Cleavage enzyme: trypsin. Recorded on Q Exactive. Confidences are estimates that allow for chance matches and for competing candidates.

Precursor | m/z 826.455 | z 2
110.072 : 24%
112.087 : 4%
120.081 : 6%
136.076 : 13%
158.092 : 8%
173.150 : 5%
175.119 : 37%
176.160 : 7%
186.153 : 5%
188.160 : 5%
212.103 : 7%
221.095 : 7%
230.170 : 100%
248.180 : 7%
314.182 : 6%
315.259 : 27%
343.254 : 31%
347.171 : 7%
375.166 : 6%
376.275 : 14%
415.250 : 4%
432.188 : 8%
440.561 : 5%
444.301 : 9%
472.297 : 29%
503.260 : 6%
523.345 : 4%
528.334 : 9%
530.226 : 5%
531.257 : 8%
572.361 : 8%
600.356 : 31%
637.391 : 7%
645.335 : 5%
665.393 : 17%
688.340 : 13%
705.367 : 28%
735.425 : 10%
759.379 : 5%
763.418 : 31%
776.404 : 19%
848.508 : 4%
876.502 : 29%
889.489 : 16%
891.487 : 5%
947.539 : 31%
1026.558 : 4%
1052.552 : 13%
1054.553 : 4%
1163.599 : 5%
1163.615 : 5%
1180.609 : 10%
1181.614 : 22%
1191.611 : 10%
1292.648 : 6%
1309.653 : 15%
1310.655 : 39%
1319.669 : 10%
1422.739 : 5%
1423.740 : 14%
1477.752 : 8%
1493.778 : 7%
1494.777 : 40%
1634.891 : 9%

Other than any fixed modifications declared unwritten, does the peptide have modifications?
Yes, a TMT 6/10/11-plex tag on the N-terminus.

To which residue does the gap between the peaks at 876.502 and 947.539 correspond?
Here the gap is 71.037, a match for alanine (A) with its residue mass of 71.037.

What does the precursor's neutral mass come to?
By the relation M = (m/z − 1.00728) × 2, M is 1650.895 Da.

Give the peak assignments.
y1 175.119
y7 705.367
y8 776.404
y9 889.489
y10 1052.552
y11 1180.609
y12 1309.653
b1 343.254
b2 472.297
b3 600.356
b4 763.418
b5 876.502
b6 947.539
y1-17 158.092
y3-17 314.182
y7-17 688.340
y8-17 759.379
a1 315.259
a2 444.301
a3 572.361
a4 735.425
a5 848.508
int(PGG) 212.103
int(PGGY) 375.166
int(PGGYG) 432.188
int(PGGYGV) 531.257
imm(R-17) 112.087
imm(Y) 136.076
whole tag 230.170

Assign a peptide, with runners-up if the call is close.
[+229.1629]-IEQYLAPGGYGVR
Estimated confidence: 99%